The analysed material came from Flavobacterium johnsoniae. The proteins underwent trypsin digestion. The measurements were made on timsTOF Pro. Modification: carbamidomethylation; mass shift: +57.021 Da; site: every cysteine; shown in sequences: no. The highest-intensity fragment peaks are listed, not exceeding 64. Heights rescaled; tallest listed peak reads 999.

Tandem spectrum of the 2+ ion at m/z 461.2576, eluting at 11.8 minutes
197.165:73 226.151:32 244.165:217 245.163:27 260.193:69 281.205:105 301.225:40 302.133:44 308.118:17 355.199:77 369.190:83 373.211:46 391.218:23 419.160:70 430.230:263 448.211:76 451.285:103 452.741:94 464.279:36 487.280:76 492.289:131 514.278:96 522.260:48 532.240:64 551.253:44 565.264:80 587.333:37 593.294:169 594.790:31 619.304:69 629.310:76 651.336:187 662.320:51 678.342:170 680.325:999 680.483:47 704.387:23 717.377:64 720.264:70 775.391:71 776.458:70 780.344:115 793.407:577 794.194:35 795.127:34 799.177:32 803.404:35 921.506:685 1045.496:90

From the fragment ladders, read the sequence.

Given a precursor m/z of 461.2576 and a charge of 2+, the neutral mass equals 920.501 Da.

y series from the C-terminal end, starting value H2O + H+ (19.018):
y2 244.165: +225.147 = maybe K + P; order not shown
y3 373.211: +129.046 = E
y4 430.230: +57.019 = G
y5 593.294: +163.064 = Y
y6 680.325: +87.031 = S
y7 793.407: +113.082 = L/I
Mass difference, last y ion to MH+: 128.10 = K

Start at 1.007 (a proton) and follow the b series from the N-terminus:
b 492.289: +491.282 = unidentified residues
b 678.342: +186.053 = maybe A + D, or E + G; order not shown
b 775.391: +97.049 = P
Spacing between the final b ion and MH+ minus water: 128.11 = K

It matches KLSYGEPK, which is 920.497 Da by calculation. The ladders do not distinguish L from I.

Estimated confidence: very high
Marked peaks: 244.165 -> y2 | 301.225 -> a3 | 355.199 -> y3-H2O | 373.211 -> y3 | 430.230 -> y4 | 452.741 -> parent-NH3^2+ | 492.289 -> b4 | 593.294 -> y5 | 662.320 -> y6-H2O | 678.342 -> b6 | 680.325 -> y6 | 775.391 -> b7 | 793.407 -> y7 | 921.506 -> parent